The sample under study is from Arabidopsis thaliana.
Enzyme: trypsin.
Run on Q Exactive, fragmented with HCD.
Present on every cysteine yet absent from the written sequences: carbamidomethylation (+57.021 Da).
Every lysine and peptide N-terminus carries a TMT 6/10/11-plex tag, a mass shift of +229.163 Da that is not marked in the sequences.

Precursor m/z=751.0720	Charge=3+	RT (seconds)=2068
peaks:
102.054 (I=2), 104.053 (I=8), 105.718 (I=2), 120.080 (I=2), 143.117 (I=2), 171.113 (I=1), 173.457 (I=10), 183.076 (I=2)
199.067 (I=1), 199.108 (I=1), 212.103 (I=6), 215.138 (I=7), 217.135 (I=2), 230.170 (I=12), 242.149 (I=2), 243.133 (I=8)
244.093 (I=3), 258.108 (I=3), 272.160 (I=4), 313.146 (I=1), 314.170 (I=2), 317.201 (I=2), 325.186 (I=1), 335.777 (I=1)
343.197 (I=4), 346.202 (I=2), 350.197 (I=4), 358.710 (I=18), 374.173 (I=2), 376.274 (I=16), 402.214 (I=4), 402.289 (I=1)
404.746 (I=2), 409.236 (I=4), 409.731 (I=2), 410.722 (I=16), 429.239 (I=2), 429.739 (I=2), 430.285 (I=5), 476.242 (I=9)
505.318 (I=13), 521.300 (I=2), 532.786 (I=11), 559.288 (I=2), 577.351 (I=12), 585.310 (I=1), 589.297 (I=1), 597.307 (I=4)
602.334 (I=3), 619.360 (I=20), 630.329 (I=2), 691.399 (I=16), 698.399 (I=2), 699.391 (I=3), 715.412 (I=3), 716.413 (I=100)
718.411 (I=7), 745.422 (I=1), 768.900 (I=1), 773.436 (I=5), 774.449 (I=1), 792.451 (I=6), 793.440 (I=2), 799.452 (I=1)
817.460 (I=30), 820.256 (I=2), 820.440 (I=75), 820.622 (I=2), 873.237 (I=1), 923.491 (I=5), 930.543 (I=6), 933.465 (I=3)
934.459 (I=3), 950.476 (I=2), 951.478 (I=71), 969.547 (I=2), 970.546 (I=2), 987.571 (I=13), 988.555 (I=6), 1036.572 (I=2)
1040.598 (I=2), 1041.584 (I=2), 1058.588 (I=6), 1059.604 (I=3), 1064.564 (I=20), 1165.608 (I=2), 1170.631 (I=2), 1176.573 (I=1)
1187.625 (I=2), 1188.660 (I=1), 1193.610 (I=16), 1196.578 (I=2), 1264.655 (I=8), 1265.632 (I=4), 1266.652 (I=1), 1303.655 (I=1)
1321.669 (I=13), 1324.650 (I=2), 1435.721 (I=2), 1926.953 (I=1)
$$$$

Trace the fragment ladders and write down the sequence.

Precursor m/z 751.0720, charge 3+, neutral mass 2250.194 Da.

y series from the C-terminal end, starting value H2O + H+ (19.018):
y1 376.274: +357.256 = K(+229.16)
y2 505.318: +129.044 = E
y3 619.360: +114.042 = N
y4 716.413: +97.053 = P
y5 817.460: +101.047 = T
y6 930.543: +113.083 = L/I
y7 987.571: +57.028 = G
Last y ion to MH+: 1263.63 = an open gap

Reading the b ions from the N-terminus, with a proton (1.007) as the start:
b1 317.201: +316.194 = S with the terminal +229.16
b2 430.285: +113.084 = L/I
b3 577.351: +147.066 = F
b4 691.399: +114.048 = N
b5 820.440: +129.041 = E
b6 951.478: +131.038 = M
b7 1064.564: +113.086 = L/I
b8 1193.610: +129.046 = E
b9 1264.655: +71.045 = A
b10 1321.669: +57.014 = G

Result: SLFNEMLEAGLTPNEK, 2250.197 Da (calculated). The steps do not tell L from I, so the letters chosen there are not shown by the ladders.

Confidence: 0.99
Ion assignments: {"376.27": "y1", "505.32": "y2", "619.36": "y3", "716.41": "y4", "358.71": "y4++", "817.46": "y5", "409.24": "y5++", "930.54": "y6", "987.57": "y7", "1058.59": "y8", "317.20": "b1", "430.29": "b2", "577.35": "b3", "691.40": "b4", "820.44": "b5", "951.48": "b6", "1064.56": "b7", "1193.61": "b8", "1264.66": "b9", "1321.67": "b10", "602.33": "y3-NH3", "698.40": "y4-H2O", "699.39": "y4-NH3", "350.20": "y4-NH3++", "799.45": "y5-H2O", "969.55": "y7-H2O", "970.55": "y7-NH3", "1040.60": "y8-H2O", "1041.58": "y8-NH3", "521.30": "y8-NH3++", "1170.63": "y9-NH3", "933.47": "b6-H2O", "934.46": "b6-NH3", "1176.57": "b8-NH3", "1303.66": "b10-H2O", "402.29": "a2", "1036.57": "a7", "1165.61": "a8", "143.12": "int. GL-CO", "171.11": "int. GL", "199.11": "int. TP", "212.10": "int. PN", "215.14": "int. LT", "242.15": "int. AGL", "243.13": "int. LE", "244.09": "int. NE", "258.11": "int. EAG", "272.16": "int. GLT", "314.17": "int. LEA", "343.20": "int. AGLT", "374.17": "int. EML", "102.05": "imm(E)", "104.05": "imm(M)", "120.08": "imm(F)", "230.17": "intact tag"}